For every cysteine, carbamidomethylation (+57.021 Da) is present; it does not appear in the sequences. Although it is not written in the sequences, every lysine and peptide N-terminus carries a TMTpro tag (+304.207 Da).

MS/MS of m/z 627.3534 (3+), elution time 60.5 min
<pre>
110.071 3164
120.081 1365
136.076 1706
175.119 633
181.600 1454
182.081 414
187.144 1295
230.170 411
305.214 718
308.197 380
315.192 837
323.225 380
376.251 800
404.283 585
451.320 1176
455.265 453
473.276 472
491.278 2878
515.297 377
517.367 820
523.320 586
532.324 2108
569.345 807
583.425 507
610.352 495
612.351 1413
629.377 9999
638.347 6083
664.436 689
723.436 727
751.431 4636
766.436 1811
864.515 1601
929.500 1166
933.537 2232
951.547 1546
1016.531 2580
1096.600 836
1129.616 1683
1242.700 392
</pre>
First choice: ADFILSYHPPIFR
ID confidence: 99%
Molecular formula: C85[13C]7H135N19[15N]2O21
Bond coverage: 10 of 12
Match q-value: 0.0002
Stretches of unproven order: P10-F12
Fragment assignments: 110.071 is immonium H; 120.081 is immonium F; 136.076 is immonium Y; 175.119 is y1; 305.214 is cleaved tag; 308.197 is int(PPI); 315.192 is y5 2+; 376.251 is b1; 455.265 is int(PPIF); 491.278 is b2; 515.297 is y4-NH3; 532.324 is y4; 610.352 is a3; 612.351 is y5-NH3; 629.377 is y5; 638.347 is b3; 723.436 is a4; 751.431 is b4; 766.436 is y6; 864.515 is b5; 929.500 is y7; 933.537 is b6-H2O; 951.547 is b6; 1016.531 is y8; 1096.600 is b7-H2O; 1129.616 is y9; 1242.700 is y10

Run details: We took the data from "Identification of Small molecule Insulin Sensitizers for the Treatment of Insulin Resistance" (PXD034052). Derived from Mus musculus. The study develops a luminescence-based high-throughput assay for GLUT4 translocation and identifies a small-molecule insulin sensitizer that acts through Unc119 proteins, independently of PPAR. Proteomics samples were TMTpro 16-plex labelled, pooled and fractionated, so each run holds a mix of conditions. Conditions of this sample: multiplex: pooled TMTpro-16plex channels of mixed experimental conditions. The protease used was trypsin. How were the spectra acquired? On Orbitrap Eclipse, using HCD.